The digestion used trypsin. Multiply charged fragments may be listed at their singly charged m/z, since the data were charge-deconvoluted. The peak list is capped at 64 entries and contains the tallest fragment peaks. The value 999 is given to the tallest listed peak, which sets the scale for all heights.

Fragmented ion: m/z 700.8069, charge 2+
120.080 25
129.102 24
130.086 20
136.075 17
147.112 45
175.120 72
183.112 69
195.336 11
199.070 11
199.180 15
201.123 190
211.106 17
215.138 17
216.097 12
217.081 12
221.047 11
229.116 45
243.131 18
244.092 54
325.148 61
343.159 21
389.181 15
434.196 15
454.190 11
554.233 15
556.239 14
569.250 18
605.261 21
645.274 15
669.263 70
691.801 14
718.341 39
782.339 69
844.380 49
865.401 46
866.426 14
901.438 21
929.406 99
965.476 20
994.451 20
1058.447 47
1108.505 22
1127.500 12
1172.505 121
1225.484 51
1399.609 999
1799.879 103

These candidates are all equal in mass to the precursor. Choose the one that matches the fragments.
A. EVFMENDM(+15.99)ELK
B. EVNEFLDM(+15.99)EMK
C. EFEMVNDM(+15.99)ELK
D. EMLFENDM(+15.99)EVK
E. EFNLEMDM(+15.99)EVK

Choice B (EVNEFLDM(+15.99)EMK). Matching b and y ions: 3 for A, 9 for B, 1 for C, 1 for D and 1 for E.

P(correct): 85%
Not ruled out: EVNEFLDMEM(+15.99)K	15%
Peak assignments, taking the likeliest candidate:
147.112: y1
554.233: y4
669.263: y5
782.339: y6
929.406: y7
1058.447: y8
1172.505: y9
229.116: b2
343.159: b3
129.102: y1-H2O
130.086: y1-NH3
389.181: y3-H2O
605.261: y5-CH4SO
718.341: y6-CH4SO
994.451: y8-CH4SO
211.106: b2-H2O
325.148: b3-H2O
454.190: b4-H2O
201.123: a2
691.801: precursor-H2O^2
120.080: F immonium